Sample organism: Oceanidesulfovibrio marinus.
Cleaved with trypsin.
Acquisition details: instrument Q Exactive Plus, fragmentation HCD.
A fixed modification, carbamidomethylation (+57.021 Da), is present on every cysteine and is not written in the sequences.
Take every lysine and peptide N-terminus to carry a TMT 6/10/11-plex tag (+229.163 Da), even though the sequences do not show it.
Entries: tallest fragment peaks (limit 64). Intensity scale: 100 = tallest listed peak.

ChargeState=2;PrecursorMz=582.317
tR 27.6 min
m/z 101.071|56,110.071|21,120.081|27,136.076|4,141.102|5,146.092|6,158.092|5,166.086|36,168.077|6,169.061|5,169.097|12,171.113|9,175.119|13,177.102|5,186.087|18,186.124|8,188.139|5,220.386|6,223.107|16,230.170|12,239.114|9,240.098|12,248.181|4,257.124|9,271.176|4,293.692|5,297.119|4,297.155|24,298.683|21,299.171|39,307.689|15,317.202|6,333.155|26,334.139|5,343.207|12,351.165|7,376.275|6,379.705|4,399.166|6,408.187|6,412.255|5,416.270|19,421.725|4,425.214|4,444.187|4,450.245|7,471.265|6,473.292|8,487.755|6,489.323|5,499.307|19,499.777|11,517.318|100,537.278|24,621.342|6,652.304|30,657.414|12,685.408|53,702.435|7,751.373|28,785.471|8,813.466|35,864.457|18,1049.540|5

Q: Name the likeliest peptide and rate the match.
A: SVTPAQQGF (confidence 99%)

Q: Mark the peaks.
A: 166.086 = y1 | 223.107 = y2 | 351.165 = y3 | 317.202 = b1 | 416.270 = b2 | 517.318 = b3 | 685.408 = b5 | 813.466 = b6 | 333.155 = y3-H2O | 334.139 = y3-NH3 | 499.307 = b3-H2O | 489.323 = a3 | 657.414 = a5 | 785.471 = a6 | 297.155 = internal PAQ | 425.214 = internal PAQQ | 101.071 = imm(Q) | 120.081 = imm(F) | 230.170 = tag ion

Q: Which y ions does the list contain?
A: y1, y2 and y3.